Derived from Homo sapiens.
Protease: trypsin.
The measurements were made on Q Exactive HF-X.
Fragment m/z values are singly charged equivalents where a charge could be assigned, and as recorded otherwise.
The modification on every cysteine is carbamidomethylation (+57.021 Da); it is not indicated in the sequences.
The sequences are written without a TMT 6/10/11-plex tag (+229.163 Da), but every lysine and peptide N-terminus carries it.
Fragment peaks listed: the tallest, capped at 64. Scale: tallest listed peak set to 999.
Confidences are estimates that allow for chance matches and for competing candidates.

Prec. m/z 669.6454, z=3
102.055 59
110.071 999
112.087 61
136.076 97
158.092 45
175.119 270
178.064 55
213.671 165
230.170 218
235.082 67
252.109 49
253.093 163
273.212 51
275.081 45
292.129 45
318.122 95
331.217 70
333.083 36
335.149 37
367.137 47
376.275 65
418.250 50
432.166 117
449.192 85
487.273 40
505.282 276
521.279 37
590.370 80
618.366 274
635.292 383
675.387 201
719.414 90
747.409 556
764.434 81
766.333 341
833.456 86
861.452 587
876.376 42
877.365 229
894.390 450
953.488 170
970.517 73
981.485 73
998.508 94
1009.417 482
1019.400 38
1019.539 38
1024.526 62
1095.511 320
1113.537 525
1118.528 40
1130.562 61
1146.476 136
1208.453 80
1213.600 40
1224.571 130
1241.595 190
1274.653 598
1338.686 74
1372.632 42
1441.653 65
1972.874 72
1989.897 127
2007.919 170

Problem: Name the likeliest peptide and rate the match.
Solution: TSSLENHDQMSVNCR, firm, 99%

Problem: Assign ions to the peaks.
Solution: 102.06 -> imm. E; 110.07 -> imm. H; 112.09 -> imm. R-NH3; 158.09 -> y(1)-NH3; 175.12 -> y(1); 230.17 -> whole tag; 252.11 -> internal NH; 253.09 -> internal HD; 275.08 -> internal NC; 318.12 -> y(2)-NH3; 331.22 -> b(1); 335.15 -> y(2); 367.14 -> internal NHD; 418.25 -> b(2); 432.17 -> y(3)-NH3; 449.19 -> y(3); 487.27 -> b(3)-H2O; 505.28 -> b(3); 590.37 -> a(4); 618.37 -> b(4); 635.29 -> y(5); 719.41 -> a(5); 747.41 -> b(5); 766.33 -> y(6); 833.46 -> a(6); 861.45 -> b(6); 876.38 -> y(7)-H2O; 877.37 -> y(7)-NH3; 894.39 -> y(7); 970.52 -> a(7); 981.49 -> b(7)-NH3; 998.51 -> b(7); 1009.42 -> y(8); 1113.54 -> b(8); 1146.48 -> y(9); 1213.60 -> a(9); 1224.57 -> b(9)-NH3; 1241.60 -> b(9); 1372.63 -> b(10); 1441.65 -> b(11)-H2O